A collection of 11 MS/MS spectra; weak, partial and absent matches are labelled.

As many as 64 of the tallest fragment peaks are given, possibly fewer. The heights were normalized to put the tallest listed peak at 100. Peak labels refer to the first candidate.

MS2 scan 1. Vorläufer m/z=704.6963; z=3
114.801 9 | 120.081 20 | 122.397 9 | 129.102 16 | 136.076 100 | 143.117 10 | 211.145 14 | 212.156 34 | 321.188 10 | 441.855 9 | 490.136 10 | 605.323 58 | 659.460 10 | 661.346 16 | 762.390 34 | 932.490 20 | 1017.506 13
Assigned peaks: imm Y at 136.076, b5+ at 605.323, y6+ at 762.390, imm F at 120.081, y8+ at 932.490, y1-H2O+ at 129.102, y5+ at 661.346, int. PL at 211.145, b9+ at 1017.506
Peptide: KSELFPLSDYGLTE[Methyl]EEIK
Probability correct: 15%
Runners-up: KSELFPLSDYGLTEE[Methyl]EIK, 15%; KSELFPLSDYGLTEEE[Methyl]IK, 15%
These differ only in where the modification sits.

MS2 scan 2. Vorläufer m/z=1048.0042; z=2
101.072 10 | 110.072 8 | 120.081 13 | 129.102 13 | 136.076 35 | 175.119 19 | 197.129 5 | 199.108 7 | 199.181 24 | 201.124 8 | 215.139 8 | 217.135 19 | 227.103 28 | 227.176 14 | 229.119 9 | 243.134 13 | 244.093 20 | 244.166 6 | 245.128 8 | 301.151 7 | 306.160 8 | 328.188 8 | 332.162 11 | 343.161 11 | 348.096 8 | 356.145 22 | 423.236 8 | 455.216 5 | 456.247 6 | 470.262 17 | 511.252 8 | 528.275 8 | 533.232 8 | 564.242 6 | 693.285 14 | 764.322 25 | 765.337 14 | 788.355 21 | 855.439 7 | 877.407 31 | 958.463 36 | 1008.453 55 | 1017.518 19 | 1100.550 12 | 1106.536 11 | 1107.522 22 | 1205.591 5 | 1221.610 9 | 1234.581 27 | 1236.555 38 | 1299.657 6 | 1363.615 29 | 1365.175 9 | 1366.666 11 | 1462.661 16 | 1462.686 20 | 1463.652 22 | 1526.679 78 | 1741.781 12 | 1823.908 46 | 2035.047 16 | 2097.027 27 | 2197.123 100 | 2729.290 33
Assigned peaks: none made
Peptide: none found

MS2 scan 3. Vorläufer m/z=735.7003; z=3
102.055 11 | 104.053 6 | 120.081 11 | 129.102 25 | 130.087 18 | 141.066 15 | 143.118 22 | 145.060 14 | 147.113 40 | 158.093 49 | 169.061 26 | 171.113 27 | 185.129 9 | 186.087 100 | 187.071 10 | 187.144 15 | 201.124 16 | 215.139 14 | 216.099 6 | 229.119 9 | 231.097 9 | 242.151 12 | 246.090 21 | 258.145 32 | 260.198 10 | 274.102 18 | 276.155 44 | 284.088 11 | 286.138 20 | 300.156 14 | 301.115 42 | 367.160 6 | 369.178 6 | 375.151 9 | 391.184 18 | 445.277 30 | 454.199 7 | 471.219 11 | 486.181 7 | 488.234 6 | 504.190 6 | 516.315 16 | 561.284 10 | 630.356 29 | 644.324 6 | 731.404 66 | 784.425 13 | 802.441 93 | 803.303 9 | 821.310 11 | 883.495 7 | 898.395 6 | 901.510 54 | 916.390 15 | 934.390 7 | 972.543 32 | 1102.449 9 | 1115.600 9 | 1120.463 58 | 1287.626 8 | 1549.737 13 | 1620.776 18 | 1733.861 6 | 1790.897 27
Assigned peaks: none made
Peptide: no confident match

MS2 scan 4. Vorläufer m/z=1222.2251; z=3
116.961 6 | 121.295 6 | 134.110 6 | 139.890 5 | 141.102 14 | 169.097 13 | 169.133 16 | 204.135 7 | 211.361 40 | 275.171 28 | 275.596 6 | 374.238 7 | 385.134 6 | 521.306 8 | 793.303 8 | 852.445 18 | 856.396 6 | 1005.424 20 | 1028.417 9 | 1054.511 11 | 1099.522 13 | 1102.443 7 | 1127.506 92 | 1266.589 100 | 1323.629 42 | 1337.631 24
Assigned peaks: y12+ at 1266.589, b11+ at 1127.506, b13+ at 1323.629, y3+ at 275.171, y13+ at 1337.631, y8+ at 852.445, int. PA-CO at 141.102, int. PA at 169.097, a11+ at 1099.522, y10+ at 1054.511, y5+ at 521.306, y4+ at 374.238, y2+ at 204.135, b8+ at 856.396
Peptide: GQYHAGEIDGVPVPAYTDEDNVAPDSN[Deamidated]TETFVAGK
Probability correct: 90%

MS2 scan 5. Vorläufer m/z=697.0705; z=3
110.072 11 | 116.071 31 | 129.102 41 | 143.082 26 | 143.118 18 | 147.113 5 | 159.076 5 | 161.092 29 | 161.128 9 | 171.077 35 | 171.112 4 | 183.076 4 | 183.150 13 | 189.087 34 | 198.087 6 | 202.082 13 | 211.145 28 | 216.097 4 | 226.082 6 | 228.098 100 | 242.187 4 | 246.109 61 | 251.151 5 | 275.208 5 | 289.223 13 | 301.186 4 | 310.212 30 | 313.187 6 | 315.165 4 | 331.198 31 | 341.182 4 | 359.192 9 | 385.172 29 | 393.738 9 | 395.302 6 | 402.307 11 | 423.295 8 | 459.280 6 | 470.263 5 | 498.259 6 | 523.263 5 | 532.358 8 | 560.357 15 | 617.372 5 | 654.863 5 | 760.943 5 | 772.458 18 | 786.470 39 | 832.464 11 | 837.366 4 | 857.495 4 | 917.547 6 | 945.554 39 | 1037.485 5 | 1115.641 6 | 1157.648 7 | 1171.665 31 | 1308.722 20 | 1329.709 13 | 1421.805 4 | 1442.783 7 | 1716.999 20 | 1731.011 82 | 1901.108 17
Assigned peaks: b3-H2O+ at 228.098, y17+ at 1731.011, b3+ at 246.109, y1-H2O+ at 129.102, y7+ at 786.470, b2-H2O+ at 171.077, b2+ at 189.087, a4+ at 331.198, y12+ at 1171.665, int. PLV at 310.212, int. PTAD at 385.172, a2+ at 161.092, int. LP at 211.145, y13+ at 1308.722, int. GL-CO at 143.118, y19+ at 1901.108, int. PLVLH at 560.357, y2+ at 289.223, int. LP-CO at 183.150, y3+ at 402.307, imm H at 110.072, y7++ at 393.738, b4+ at 359.192, int. LPLV at 423.295, int. GGT-H2O at 198.087, int. TG at 159.076, y15++ at 760.943, y13++ at 654.863, int. PLVLHG at 617.372, y1+ at 147.113, int. LH at 251.151, b4-H2O+ at 341.182, y17-NH3++ at 857.495, y14+ at 1421.805, int. GL at 171.112, int. GGT at 216.097
Peptide: STGLPLVLHGGTGIPTADIK[Methyl]K
Probability correct: 75%
Runners-up: STGLPLVLHGGTGIPTAD[Methyl]IKK, 10%
These differ only in where the modification sits.

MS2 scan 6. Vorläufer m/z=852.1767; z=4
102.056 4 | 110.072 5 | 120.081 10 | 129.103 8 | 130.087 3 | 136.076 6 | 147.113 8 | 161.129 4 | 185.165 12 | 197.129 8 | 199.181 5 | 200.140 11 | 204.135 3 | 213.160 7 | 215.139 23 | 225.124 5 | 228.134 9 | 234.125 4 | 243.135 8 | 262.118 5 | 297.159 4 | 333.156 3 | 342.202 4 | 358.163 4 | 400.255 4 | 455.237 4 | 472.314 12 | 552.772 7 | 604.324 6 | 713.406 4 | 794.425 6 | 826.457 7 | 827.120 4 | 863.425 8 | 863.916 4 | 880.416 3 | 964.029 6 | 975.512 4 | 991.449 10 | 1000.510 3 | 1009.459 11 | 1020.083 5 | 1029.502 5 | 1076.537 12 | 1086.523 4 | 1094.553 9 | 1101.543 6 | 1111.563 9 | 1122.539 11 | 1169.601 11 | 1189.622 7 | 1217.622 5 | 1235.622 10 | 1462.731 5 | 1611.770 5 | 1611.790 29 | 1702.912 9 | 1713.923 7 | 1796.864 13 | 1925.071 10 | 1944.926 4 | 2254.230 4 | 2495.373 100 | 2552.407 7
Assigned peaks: none made
Peptide: unassigned

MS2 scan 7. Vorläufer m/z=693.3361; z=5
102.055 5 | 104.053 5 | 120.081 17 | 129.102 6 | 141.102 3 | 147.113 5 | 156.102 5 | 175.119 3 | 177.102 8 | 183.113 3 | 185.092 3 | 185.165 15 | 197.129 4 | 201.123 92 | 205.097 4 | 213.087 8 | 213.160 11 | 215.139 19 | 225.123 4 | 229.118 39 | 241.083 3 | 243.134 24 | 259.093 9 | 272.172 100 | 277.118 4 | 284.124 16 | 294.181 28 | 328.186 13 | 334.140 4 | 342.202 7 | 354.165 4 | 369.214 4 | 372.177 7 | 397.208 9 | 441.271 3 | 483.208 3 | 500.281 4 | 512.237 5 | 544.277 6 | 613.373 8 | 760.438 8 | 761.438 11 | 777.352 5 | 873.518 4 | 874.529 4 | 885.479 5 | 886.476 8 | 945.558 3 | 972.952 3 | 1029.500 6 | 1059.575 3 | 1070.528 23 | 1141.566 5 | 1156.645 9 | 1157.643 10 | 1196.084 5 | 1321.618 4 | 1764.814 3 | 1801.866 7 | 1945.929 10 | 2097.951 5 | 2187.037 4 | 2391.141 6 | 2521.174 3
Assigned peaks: a2+ at 201.123, b2+ at 229.118, y2+ at 294.181, y9+ at 1070.528, imm F at 120.081, b3+ at 328.186, int. EVAP at 397.208, int. ELE at 372.177, int. VLE at 342.202, y16+ at 1801.866, y18++ at 1029.500, y21+ at 2391.141, y1-H2O+ at 129.102, y10+ at 1141.566, y1+ at 147.113, imm E at 102.055, imm M at 104.053, y21++ at 1196.084, int. ELE-H2O at 354.165, int. GFE at 334.140, y19+ at 2187.037, b4+ at 441.271
Peptide: DIVLELEEMGFEIE[Methyl]ASHHEVAPGQHEIDFK
Probability correct: 30%
Runners-up: DIVLELEEMGFEIEASHHE[Methyl]VAPGQHEIDFK, 5%
These differ only in where the modification sits.

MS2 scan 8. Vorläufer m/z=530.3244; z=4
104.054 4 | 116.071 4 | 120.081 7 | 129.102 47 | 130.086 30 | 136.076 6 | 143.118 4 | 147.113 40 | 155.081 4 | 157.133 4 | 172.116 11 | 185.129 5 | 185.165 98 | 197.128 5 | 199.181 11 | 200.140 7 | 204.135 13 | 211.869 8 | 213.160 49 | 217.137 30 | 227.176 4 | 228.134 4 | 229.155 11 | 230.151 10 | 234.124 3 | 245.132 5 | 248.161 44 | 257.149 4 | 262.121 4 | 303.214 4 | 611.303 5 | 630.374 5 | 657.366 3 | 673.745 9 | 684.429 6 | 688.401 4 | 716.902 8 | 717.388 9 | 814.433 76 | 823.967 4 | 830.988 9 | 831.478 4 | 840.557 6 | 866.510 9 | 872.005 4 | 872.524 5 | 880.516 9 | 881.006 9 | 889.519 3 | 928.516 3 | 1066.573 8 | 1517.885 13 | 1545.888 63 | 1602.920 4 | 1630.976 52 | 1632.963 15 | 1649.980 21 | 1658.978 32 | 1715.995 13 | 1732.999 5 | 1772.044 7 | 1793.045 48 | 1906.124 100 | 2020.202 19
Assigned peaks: y18+ at 1906.124, a2+ at 185.165, b2+ at 213.160, y17+ at 1793.045, y1-H2O+ at 129.102, y2+ at 248.161, y1+ at 147.113, y1-NH3+ at 130.086, y16+ at 1649.980, y16-NH3+ at 1632.963, int. LE[Methyl]-CO at 229.155, int. LL-CO at 199.181, y2-H2O+ at 230.151, y19+++ at 673.745, y8+ at 840.557, int. PV at 197.128, int. LE[Methyl] at 257.149, y2-NH3++ at 116.071, int. LL at 227.176, b13++ at 688.401
Peptide: VLLE[Methyl]GNRPATGRPVLLGITK
Probability correct: 35%

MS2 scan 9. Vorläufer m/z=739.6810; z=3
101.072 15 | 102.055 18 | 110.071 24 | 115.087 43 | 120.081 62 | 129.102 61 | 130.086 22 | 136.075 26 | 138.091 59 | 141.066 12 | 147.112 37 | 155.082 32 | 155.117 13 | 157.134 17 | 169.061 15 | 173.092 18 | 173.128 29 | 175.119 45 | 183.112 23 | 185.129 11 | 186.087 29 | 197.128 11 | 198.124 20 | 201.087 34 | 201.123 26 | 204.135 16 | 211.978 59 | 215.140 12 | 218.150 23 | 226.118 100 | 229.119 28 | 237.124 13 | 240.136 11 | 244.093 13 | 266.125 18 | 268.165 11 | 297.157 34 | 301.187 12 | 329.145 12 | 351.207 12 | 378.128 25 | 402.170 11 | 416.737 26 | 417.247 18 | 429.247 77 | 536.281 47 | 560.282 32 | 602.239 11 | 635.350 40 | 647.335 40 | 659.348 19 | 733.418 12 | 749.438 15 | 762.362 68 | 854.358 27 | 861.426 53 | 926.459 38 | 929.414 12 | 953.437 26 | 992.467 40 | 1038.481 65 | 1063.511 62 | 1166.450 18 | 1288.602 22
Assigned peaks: none made
Peptide: no confident match

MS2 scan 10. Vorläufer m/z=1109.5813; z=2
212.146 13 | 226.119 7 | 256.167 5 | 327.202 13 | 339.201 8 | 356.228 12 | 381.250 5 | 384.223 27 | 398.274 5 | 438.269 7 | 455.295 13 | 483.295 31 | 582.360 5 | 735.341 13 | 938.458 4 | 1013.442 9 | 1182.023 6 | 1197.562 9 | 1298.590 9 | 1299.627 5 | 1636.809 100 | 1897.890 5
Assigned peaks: y14+ at 1636.809, b6+ at 483.295, a6+ at 455.295, b4+ at 327.202, y6+ at 735.341, y10+ at 1197.562, y11+ at 1298.590, y8+ at 1013.442, int. PQI at 339.201, int. PQ at 226.119, int. VPQI at 438.269, int. VGV at 256.167, b7+ at 582.360
Peptide: VVAGVGVPQITAIYDC[+71.0371]ATE[+14.0157]AR
Probability correct: 35%

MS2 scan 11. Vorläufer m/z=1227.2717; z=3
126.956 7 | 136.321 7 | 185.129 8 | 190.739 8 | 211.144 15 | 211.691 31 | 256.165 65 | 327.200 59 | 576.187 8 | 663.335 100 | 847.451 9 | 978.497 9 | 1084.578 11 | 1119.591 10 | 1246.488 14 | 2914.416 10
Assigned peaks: y5+ at 663.335, b3+ at 256.165, b4+ at 327.200, int. IP at 211.144, y7+ at 847.451, y8+ at 978.497, int. AL at 185.129
Peptide: AALAIGADGVMAEVHPDPSVALSDSAQQMAIPE[Methyl]FEK
Probability correct: 20%
Runners-up: AALAIGADGVMAEVHPDPSVALSDSAQQMAIPEFE[Methyl]K, 20%
These differ only in where the modification sits.

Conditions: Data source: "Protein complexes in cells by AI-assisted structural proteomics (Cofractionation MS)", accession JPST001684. The analysed material came from Bacillus subtilis subsp. subtilis str. 168. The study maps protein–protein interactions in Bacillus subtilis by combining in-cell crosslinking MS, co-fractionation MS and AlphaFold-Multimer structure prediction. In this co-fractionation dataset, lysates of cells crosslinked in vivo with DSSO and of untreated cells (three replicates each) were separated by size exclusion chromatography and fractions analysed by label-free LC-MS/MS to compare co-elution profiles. Protease used: trypsin. The instrument was Q Exactive.